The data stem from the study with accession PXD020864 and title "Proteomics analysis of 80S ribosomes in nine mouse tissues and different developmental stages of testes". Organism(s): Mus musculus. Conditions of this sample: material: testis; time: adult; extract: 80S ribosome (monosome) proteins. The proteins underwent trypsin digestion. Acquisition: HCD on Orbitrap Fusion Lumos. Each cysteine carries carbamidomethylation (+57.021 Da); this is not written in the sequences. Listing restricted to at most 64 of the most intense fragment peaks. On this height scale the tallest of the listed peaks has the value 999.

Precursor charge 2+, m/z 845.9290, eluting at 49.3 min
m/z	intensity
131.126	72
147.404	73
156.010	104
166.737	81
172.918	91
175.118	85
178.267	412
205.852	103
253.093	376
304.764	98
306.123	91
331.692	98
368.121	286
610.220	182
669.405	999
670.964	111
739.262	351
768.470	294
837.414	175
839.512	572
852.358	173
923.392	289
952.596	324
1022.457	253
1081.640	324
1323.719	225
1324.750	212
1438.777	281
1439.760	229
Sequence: DHDNQEIAVPVANLR
Chance of being right: 0.99
Modifications: none; Formula: C71H115N23O25; Calculated monoisotopic mass: 1689.8434 Da; Precursor mass error: +0.0 ppm; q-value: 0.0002; Species: Mus musculus; Precursor neutral mass: 1689.843 Da; Order taken from the database: D1-H2, N4-Q5, P10-L14
Assignments:
131.126	72	?
147.404	73	?
156.010	104	?
166.737	81	?
172.918	91	?
175.118	85	y1
178.267	412	?
205.852	103	?
253.093	376	b2
304.764	98	?
306.123	91	?
331.692	98	?
368.121	286	b3
610.220	182	b5
669.405	999	y6
670.964	111	?
739.262	351	b6
768.470	294	y7
837.414	175	precursor-NH3++
839.512	572	y8
852.358	173	b7
923.392	289	b8
952.596	324	y9
1022.457	253	b9
1081.640	324	y10
1323.719	225	y12
1324.750	212	?
1438.777	281	y13
1439.760	229	?